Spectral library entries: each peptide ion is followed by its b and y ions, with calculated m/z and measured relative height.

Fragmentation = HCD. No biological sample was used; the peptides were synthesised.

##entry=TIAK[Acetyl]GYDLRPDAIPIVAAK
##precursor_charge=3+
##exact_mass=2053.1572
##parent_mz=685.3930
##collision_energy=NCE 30
pk 147.113 8.0 [y1]
pk 215.139 31.0 [b2]
pk 218.150 8.0 [y2]
pk 286.176 4.0 [b3]
pk 289.187 9.0 [y3]
pk 388.255 6.0 [y4]
pk 456.282 4.0 [b4]
pk 598.392 11.0 [y6]
pk 632.393 26.0 [y12++]
pk 689.906 6.0 [y13++]
pk 771.438 8.0 [y14++]
pk 782.513 3.0 [y8]
pk 799.949 73.0 [y15++]
pk 885.001 29.0 [y16++]
pk 920.520 100.0 [y17++]
pk 977.062 1.0 [y18++]
pk 994.593 4.0 [y10]

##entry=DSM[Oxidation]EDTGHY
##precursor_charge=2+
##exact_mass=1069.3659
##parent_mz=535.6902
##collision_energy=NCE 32
pk 182.081 59.0 [y1]
pk 203.066 25.0 [b2]
pk 319.140 51.0 [y2]
pk 350.102 23.0 [b3]
pk 376.162 33.0 [y3]
pk 434.661 18.0 [y7++]
pk 477.209 61.0 [y4]
pk 478.177 5.0 [y8++]
pk 592.236 71.0 [y5]
pk 721.279 100.0 [y6]
pk 868.314 37.0 [y7]

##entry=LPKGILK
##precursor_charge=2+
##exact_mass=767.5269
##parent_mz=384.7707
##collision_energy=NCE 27
pk 147.113 14.0 [y1]
pk 211.144 7.0 [b2]
pk 260.197 4.0 [y2]
pk 279.702 5.0 [y5++]
pk 328.229 100.0 [y6++]
pk 339.239 1.0 [b3]
pk 396.261 6.0 [b4]
pk 430.302 16.0 [y4]
pk 509.345 15.0 [b5]
pk 558.397 26.0 [y5]
pk 622.429 11.0 [b6]
pk 655.450 74.0 [y6]

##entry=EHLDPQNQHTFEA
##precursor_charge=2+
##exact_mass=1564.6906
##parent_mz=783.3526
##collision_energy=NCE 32
pk 219.098 4.0 [y2]
pk 267.109 100.0 [b2]
pk 380.193 41.0 [b3]
pk 495.220 41.0 [b4]
pk 536.246 9.0 [y9++]
pk 550.249 6.0 [b9++]
pk 592.273 8.0 [b5]
pk 600.773 7.0 [b10++]
pk 604.273 15.0 [y5]
pk 674.307 9.0 [b11++]
pk 718.831 6.0 [y12++]
pk 720.331 6.0 [b6]
pk 732.331 4.0 [y6]
pk 738.829 8.0 [b12++]
pk 846.374 7.0 [y7]
pk 962.433 11.0 [b8]
pk 1071.485 58.0 [y9]
pk 1186.512 12.0 [y10]
pk 1299.596 10.0 [y11]